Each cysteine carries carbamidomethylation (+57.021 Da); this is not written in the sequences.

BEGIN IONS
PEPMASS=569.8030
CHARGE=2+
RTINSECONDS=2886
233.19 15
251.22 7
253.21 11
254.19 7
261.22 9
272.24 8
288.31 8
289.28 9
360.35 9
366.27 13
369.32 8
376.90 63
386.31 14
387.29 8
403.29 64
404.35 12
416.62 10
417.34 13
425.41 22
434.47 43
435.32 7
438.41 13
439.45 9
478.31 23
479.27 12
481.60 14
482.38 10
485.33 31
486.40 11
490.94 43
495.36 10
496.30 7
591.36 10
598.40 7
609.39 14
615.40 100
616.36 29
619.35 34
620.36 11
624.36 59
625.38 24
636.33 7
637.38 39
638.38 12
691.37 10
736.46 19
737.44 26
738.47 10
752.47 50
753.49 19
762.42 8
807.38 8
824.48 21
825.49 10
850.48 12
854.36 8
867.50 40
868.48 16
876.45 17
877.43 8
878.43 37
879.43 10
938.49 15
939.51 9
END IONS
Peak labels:
289.28: y2
403.29: y3
615.40: y5
752.47: y6
376.90: y6++
867.50: y7
434.47: y7++
490.94: y8++
272.24: b3
637.38: b6
736.46: b7
850.48: b8
485.33: y4-NH3
598.40: y5-NH3
369.32: b4-H2O
619.35: b6-H2O
609.39: a6
404.35: y3 isotope
486.40: y4-NH3 isotope
616.36: y5 isotope
620.36: b6-H2O isotope
638.38: b6 isotope
753.49: y6 isotope
868.48: y7 isotope
Candidate sequences:
#1 ASIDHLVNNR, confident
Molecular formula: C47H79N17O16
Theoretical neutral mass: 1137.5891 Da
Mass error: +2.1 ppm
Explained intensity: 56%
Bonds covered: 7 of 9

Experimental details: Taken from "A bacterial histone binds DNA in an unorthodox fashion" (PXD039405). Conditions of this sample: organism: Bdellovibrio bacteriovorus; material: cells; extract: sucrose gradient top fraction (soluble cytosolic proteins); method: LTQ Orbitrap Velos, CID, 120 min stepped gradient. Peptides were produced with trypsin as the protease. Fragmentation was carried out by CID. Fragments were measured at unit resolution, so match them within 0.5 m/z.